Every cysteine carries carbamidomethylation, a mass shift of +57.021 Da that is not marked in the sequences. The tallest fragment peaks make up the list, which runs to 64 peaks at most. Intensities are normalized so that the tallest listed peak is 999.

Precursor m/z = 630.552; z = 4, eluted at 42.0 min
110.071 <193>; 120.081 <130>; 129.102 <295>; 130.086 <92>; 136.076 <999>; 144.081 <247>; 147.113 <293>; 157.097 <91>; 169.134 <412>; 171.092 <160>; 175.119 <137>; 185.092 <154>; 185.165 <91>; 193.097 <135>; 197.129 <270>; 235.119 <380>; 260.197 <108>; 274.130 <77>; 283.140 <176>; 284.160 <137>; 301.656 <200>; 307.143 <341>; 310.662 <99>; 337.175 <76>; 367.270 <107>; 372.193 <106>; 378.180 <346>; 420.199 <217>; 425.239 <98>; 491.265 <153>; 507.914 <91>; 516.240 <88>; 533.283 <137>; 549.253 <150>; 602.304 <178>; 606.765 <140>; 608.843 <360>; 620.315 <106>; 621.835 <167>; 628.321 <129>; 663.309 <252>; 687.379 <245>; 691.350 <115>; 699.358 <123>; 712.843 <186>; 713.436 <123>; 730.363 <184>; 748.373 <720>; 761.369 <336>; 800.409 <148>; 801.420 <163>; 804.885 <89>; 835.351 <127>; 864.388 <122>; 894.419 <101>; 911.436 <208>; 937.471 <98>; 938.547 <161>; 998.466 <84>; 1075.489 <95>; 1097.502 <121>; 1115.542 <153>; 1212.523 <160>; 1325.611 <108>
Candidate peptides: {"HPGQISAGYSPVIDCHTAHIACK": "99%"}
Formula: C108H167N33O33S2
Theoretical neutral mass: 2518.1845 Da
Cleavages seen: 20 of 22
Precursor neutral mass: 2518.179 Da
Labelled peaks: Imm-H = 110.071; y1-H2O = 129.102; y1-NH3 = 130.086; Imm-Y = 136.076; y1 = 147.113; int(SP-CO) = 157.097; int(PV-CO) = 169.134; int(SP) = 185.092; int(PV) = 197.129; b2 = 235.119; b3-H2O = 274.130; int(PGQ) = 283.140; int(SPV) = 284.160; b6-H2O²⁺ = 301.656; y2 = 307.143; b6²⁺ = 310.662; b7-H2O²⁺ = 337.175; y3 = 378.180; b4 = 420.199; int(PVID) = 425.239; y4 = 491.265; y13³⁺ = 507.914; b5 = 533.283; y9²⁺ = 549.253; b6-H2O = 602.304; y10²⁺ = 606.765; b6 = 620.315; y5 = 628.321; y11²⁺ = 663.309; b7 = 691.350; y6 = 699.358; y12²⁺ = 712.843; b8-H2O = 730.363; b8 = 748.373; y13²⁺ = 761.369; y7 = 800.409; y14²⁺ = 804.885; b9-NH3 = 894.419; b9 = 911.436; y8 = 937.471; b10 = 998.466; y9 = 1097.502; y10 = 1212.523; y11 = 1325.611

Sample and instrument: The sample was prepared from Homo sapiens. Conditions of this sample: clinical group: histologically normal; time: adult; material: frontal cortex; extract: basic reversed-phase peptide fractionation; method: basic reversed-phase fractionation, LTQ Orbitrap Elite; fraction: 10. The fragmentation method was HCD.